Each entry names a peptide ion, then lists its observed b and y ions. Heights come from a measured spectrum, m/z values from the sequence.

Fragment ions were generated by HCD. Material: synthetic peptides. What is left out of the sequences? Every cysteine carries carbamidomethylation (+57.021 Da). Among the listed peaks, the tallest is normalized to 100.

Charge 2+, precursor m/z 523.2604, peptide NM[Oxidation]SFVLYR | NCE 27
784.435=100 "y6"
262.086=50 "b2"
451.266=43 "y3"
697.403=41 "y5"
550.335=41 "y4"
338.182=22 "y2"
466.239=9 "y7^2"
175.119=9 "y1"
349.118=7 "b3"
496.186=3 "b4"
595.254=2 "b5"
931.471=2 "y7"
708.339=1 "b6"
275.671=1 "y4^2"
349.205=1 "y5^2"
871.402=1 "b7"

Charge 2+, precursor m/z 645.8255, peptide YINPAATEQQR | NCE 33
900.453=100 "y8"
1014.496=42 "y9"
732.363=30 "y6"
277.155=27 "b2"
450.730=25 "y8^2"
661.326=21 "y5"
803.401=17 "y7"
391.198=13 "b3"
560.279=10 "y4"
431.236=8 "y3"
175.119=4 "y1"
507.752=4 "y9^2"
303.178=3 "y2"
1127.580=1 "y10"
488.250=1 "b4"
630.325=1 "b6"
559.287=1 "b5"
331.167=1 "y5^2"
731.372=1 "b7"

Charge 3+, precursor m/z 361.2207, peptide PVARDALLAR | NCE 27
492.801=100 "y9^2"
443.267=65 "y8^2"
359.240=10 "y3"
175.119=7 "y1"
246.156=5 "y2"
270.150=4 "b5^2"
543.361=3 "y5"
610.331=3 "b6"
658.388=3 "y6"
472.324=3 "y4"
305.669=3 "b6^2"
197.128=2 "b2"
723.415=2 "b7"
407.748=1 "y7^2"
362.211=1 "b7^2"
539.294=1 "b5"
180.124=1 "y3^2"
212.637=1 "b4^2"
418.753=1 "b8^2"
236.666=1 "y4^2"
836.499=1 "b8"
454.272=1 "b9^2"
268.166=1 "b3"
424.267=1 "b4"

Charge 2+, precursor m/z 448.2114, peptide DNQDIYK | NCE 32
310.176=100 "y2"
147.113=78 "y1"
538.287=34 "y4"
666.346=32 "y5"
423.260=31 "y3"
230.077=28 "b2"
780.389=20 "y6"
473.163=8 "b4"
358.136=7 "b3"
586.247=2 "b5"

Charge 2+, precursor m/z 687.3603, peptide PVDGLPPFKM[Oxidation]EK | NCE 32
892.460=100 "y7"
369.177=48 "b4"
312.155=29 "b3"
197.128=21 "b2"
482.261=16 "b5"
446.733=15 "y7^2"
1177.592=14 "y10"
147.113=14 "y1"
795.407=9 "y6"
423.191=8 "y3"
1062.565=7 "y9"
1276.661=4 "y11"

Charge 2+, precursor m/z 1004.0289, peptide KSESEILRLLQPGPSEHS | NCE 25
710.310=100 "y7"
951.508=52 "b17^2"
1297.747=51 "b11"
1169.689=19 "b10"
939.981=12 "y17^2"
243.109=11 "y2"
882.978=9 "b16^2"
838.369=8 "y8"
943.521=6 "b8"
556.236=6 "y5"
787.420=4 "b7"
1056.605=4 "b9"
896.465=4 "y16^2"
1064.537=3 "y10"
831.944=3 "y15^2"
1220.638=3 "y11"
613.258=3 "y6"
674.336=3 "b6"
372.151=2 "y3"
1451.822=2 "b13"
1333.722=2 "y12"
345.177=2 "b3"
818.457=1 "b15^2"
561.251=1 "b5"
432.209=1 "b4"

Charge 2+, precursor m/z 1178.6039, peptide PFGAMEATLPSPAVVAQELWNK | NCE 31
1438.769=100 "y13"
373.187=31 "b4"
633.270=24 "b6"
1254.684=18 "y11"
805.355=16 "b8"
918.439=15 "b9"
888.457=15 "y7"
817.420=12 "y6"
1551.853=11 "y14"
704.307=11 "b7"
504.228=10 "b5"
261.156=10 "y2"
447.235=9 "y3"
245.128=8 "b2"

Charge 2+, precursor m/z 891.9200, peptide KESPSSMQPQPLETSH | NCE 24
908.447=100 "y8"
875.393=74 "b8"
683.336=68 "y6"
156.077=60 "y1"
1100.504=40 "b10"
344.156=36 "y3"
243.109=29 "y2"
345.177=24 "b3"
763.351=23 "y14^2"
747.334=21 "b7"
473.199=18 "y4"
719.835=12 "y13^2"
720.345=9 "b13^2"
1439.683=8 "b13"
1310.641=7 "b12"
1036.506=7 "y9"
616.294=6 "b6"
529.262=6 "b5"
827.872=5 "y15^2"
1438.663=5 "y13"
814.385=5 "b15^2"
258.145=4 "b2"
1254.578=4 "y11"
770.869=4 "b14^2"
972.445=4 "b9"
1167.546=3 "y10"
586.283=3 "y5"
599.282=2 "b11^2"
442.230=2 "b4"
811.394=2 "y7"
655.824=2 "b12^2"
1540.731=2 "b14"
1525.695=1 "y14"
1341.610=1 "y12"
550.756=1 "b10^2"

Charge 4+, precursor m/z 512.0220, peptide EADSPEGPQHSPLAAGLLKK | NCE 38
700.472=100 "y7"
558.397=95 "y5"
629.434=91 "y6"
910.608=90 "y9"
275.208=73 "y2"
388.292=53 "y3"
708.920=50 "y14^2"
147.113=49 "y1"
455.808=48 "y9^2"
548.314=37 "y16^3"
997.640=28 "y10"
315.221=26 "y6^2"
813.556=26 "y8"
279.702=21 "y5^2"
821.967=20 "y16^2"
773.441=19 "y15^2"
501.376=17 "y4"
201.087=16 "b2"
567.853=14 "y11^2"
350.739=12 "y7^2"
680.409=11 "y13^2"
499.324=10 "y10^2"
316.114=10 "b3"
1134.699=9 "y11"
403.146=7 "b4"
251.192=5 "y4^2"
500.199=5 "b5"
407.281=3 "y8^2"
472.949=3 "y14^3"

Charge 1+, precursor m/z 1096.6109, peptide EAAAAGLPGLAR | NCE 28
967.568=100 "y11"
175.119=96 "y1"
513.314=65 "y5"
584.304=43 "b7"
471.220=31 "b6"
683.420=18 "y7"
246.156=14 "y2"
626.398=12 "y6"
825.494=12 "y9"
922.499=11 "b11"
851.462=11 "b10"
896.531=9 "y10"
754.457=9 "y8"
738.378=6 "b9"
681.357=6 "b8"
343.161=5 "b4"
414.198=4 "b5"

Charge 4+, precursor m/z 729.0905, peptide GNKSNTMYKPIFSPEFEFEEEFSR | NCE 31
943.416=100 "y7"
667.305=96 "y5"
796.347=88 "y6"
847.914=54 "b15^2"
538.262=48 "y4"
409.219=45 "y3"
262.151=30 "y2"
734.866=28 "b13^2"
1072.458=27 "y8"
175.119=26 "y1"
985.969=21 "b17^2"
896.393=16 "b8"
945.433=15 "y15^2"
1219.527=15 "y9"
602.289=11 "b6"
733.330=10 "b7"
472.211=10 "y7^2"
921.448=9 "b16^2"
691.350=9 "b12^2"
501.242=8 "b5"
1024.488=8 "b9"
387.199=7 "b4"
1234.625=6 "b11"
1468.725=5 "b13"
617.816=5 "b11^2"
1059.504=5 "b18^2"
300.167=4 "b3"
673.323=4 "y16^3"
1381.693=4 "b12"
1348.569=3 "y10"
172.072=3 "b2"
783.393=3 "b14^2"
610.267=2 "y9^2"
1253.068=2 "b21^2"

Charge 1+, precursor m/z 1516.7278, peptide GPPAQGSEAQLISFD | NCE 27
1149.590=100 "b12"
1036.506=71 "b11"
923.422=40 "b10"
724.326=29 "b8"
795.363=29 "b9"
451.230=22 "b5"
1236.622=21 "b13"
1383.690=14 "b14"
508.251=12 "b6"
595.283=11 "b7"

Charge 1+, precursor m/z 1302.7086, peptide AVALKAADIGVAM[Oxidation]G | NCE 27
1009.604=100 "b11"
853.514=92 "b9"
740.430=83 "b8"
1080.641=54 "b12"
625.403=51 "b7"
554.366=39 "b6"
910.536=30 "b10"
1227.677=26 "b13"
242.150=22 "b3"
355.234=18 "b4"
948.482=14 "y10"
483.329=12 "b5"
1132.603=10 "y12"
820.387=10 "y9"
563.286=8 "y6"
1061.566=7 "y11"
749.350=6 "y8"
294.112=5 "y3"
450.202=5 "y5"
678.313=4 "y7"
171.113=1 "b2"